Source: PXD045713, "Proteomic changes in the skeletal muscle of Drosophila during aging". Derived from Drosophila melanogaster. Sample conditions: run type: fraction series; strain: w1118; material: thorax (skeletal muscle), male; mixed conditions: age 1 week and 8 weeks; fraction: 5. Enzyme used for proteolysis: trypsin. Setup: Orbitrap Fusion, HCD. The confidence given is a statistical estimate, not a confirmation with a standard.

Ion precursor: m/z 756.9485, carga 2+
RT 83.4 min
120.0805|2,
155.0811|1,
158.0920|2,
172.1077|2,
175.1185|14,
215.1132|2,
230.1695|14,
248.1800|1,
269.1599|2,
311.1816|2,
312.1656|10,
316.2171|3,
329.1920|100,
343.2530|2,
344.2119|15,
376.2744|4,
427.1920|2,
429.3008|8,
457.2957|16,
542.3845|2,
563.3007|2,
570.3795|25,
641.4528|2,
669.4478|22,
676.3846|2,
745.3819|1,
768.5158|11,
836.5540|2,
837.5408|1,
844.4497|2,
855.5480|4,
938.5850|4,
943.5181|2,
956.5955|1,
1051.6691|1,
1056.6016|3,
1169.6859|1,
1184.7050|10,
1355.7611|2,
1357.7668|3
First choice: [+229.1629]-NILVVSTIDPGR - 0.99
PTMs: a TMT 6/10/11-plex tag on the N-terminus; Formula: C64[13C]4H118N17[15N]O20; Theoretical neutral mass: 1511.8874 Da; Precursor error: -3.3 ppm; Cleavages seen: 9 of 11; Organism: Drosophila melanogaster; Neutral mass: 1511.882 Da
Fragment matches: {"329.1920": "y3+", "570.3795": "b3+", "669.4478": "b4+", "457.2957": "b2+", "344.2119": "b1+", "175.1185": "y1+", "230.1695": "intact tag", "768.5158": "b5+", "1184.7050": "b9+", "312.1656": "y3-NH3+", "429.3008": "a2+", "855.5480": "b6+", "938.5850": "b7-H2O+", "1056.6016": "y10+", "316.2171": "a1+", "311.1816": "y3-H2O+", "844.4497": "y8+", "943.5181": "y9+", "542.3845": "a3+", "641.4528": "a4+", "427.1920": "y4-NH3+", "158.0920": "y1-NH3+", "215.1132": "y2-NH3+", "745.3819": "y7+", "155.0811": "internal-PG", "837.5408": "b6-H2O+", "1169.6859": "y11+", "956.5955": "b7+", "1051.6691": "b8-H2O+"}